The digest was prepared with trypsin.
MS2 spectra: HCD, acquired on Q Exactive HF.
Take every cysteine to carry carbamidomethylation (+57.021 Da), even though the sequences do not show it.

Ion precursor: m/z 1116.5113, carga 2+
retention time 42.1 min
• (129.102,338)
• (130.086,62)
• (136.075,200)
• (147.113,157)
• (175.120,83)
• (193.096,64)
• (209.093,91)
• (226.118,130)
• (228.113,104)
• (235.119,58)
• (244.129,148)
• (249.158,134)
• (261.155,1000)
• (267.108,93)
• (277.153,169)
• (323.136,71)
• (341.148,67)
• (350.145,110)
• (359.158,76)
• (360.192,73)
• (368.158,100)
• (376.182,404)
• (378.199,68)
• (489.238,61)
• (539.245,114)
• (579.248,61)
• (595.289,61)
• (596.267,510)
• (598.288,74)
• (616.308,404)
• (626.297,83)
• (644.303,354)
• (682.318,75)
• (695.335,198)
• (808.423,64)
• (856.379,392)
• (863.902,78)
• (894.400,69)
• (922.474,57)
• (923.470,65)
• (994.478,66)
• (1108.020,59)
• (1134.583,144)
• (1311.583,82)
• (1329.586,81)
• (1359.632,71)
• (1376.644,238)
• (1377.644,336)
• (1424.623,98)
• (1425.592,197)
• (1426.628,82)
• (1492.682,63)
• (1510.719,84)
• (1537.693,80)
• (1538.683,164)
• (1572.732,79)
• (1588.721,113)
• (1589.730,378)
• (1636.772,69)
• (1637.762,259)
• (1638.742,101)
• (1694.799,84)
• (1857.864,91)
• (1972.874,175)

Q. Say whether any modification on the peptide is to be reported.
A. Yes, it bears deamidation on N17.

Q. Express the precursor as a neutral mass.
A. Using (m/z − 1.00728) × 2, the mass is 2231.008 Da.

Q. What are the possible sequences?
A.
- YLTEHPDPNNENIVGYN(deam)NK [very high]

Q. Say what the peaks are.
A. y2 261.16 | y5 596.27 | y3 376.18 | a5 616.31 | b7 856.38 | b5 644.30 | y1-H2O 129.10 | y12 13C 1377.64 | y12 1376.64 | imm Y 136.08 | y6 695.34 | b2 277.15 | y1 147.11 | y2-NH3 244.13 | a2 249.16 | y4 539.25 | y14 1588.72 | internal-HPD 350.15 | internal-TEH 368.16 | internal-EH 267.11 | b5-H2O 626.30 | b13 1537.69 | y3-NH3 359.16 | internal-PNNENI 682.32 | b3-H2O 360.19 | b14 1636.77 | b3 378.20 | y7 808.42 | y1-NH3 130.09 | b4-H2O 489.24 | internal-HP 235.12

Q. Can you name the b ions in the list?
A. b2, b3, b5, b7, b13 and b14.